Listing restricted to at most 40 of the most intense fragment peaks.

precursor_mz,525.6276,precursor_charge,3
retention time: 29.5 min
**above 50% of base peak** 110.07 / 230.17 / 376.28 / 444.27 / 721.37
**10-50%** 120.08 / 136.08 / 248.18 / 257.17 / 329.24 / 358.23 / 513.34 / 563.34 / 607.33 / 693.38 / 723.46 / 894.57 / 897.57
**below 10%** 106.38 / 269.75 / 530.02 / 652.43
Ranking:
  [TMT6plex]-VDYNLPMHK[TMT6plex] (99%)
Molecular formula: C66[13C]8H117N15[15N]2O18S
Matched intensity: 79%
Backbone bonds with an ion: 6 of 8
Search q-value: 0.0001
Source protein: Ribosomal protein L4 (rpl4, Q7ZW95)
Protein positions: 275-283
Order not fixed by the main ion series: L5-M7
Peaks accounted for: y1+ = 376.28, y2+ = 513.34, y2++ = 257.17, b1+ = 329.24, b2+ = 444.27, b3+ = 607.33, b4+ = 721.37, a4+ = 693.38, immonium H = 110.07, immonium Y = 136.08, intact tag = 230.17

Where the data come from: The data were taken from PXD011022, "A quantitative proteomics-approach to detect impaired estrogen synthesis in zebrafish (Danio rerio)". Organism of origin: Danio rerio. Protease: trypsin. What were the spectra measured on? Q Exactive.